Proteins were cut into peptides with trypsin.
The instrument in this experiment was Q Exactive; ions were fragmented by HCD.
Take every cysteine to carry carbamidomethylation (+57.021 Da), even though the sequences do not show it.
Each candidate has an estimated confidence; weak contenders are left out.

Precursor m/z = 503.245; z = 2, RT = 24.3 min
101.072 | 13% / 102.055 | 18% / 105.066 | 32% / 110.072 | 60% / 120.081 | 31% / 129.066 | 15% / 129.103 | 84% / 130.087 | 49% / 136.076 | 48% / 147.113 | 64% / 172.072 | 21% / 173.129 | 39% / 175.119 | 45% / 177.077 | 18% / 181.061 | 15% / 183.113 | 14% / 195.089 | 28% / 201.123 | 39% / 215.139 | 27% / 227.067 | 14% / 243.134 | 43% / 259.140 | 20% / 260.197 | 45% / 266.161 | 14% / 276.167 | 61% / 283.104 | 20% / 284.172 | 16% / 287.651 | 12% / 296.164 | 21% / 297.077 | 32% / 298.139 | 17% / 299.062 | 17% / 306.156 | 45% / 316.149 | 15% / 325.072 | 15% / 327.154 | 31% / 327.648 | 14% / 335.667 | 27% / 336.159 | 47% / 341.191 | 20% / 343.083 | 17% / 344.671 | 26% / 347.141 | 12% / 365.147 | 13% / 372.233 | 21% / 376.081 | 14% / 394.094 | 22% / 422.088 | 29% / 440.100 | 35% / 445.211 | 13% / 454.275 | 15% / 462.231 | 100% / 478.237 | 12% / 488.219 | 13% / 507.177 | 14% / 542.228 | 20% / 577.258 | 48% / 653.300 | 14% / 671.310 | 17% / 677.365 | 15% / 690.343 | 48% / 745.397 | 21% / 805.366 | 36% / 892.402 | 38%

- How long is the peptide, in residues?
  Number of residues: 9.

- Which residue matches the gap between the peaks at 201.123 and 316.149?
  The match is aspartate (D): gap 115.026, residue mass 115.027.

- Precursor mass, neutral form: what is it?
  Taking the proton mass 1.00728 off the m/z and then multiplying by 2 gives 1004.475 Da.

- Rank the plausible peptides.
    LSDLDGETR, probability 0.99

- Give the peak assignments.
  - y4+, 462.231
- y2+, 276.167
- y5+, 577.258
- y6+, 690.343
- y1+, 175.119
- a2+, 173.129
- b2+, 201.123
- y8+, 892.402
- y7+, 805.366
- y2-NH3+, 259.140
- imm(E), 102.055
- b3-H2O+, 298.139
- b3+, 316.149
- b2-H2O+, 183.113

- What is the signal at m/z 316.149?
  The peak at m/z 316.149 is b3+: the first 3 residues (LSD), charge 1+.

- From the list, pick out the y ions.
  y1, y2, y4, y5, y6, y7 and y8.

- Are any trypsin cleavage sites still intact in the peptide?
  None.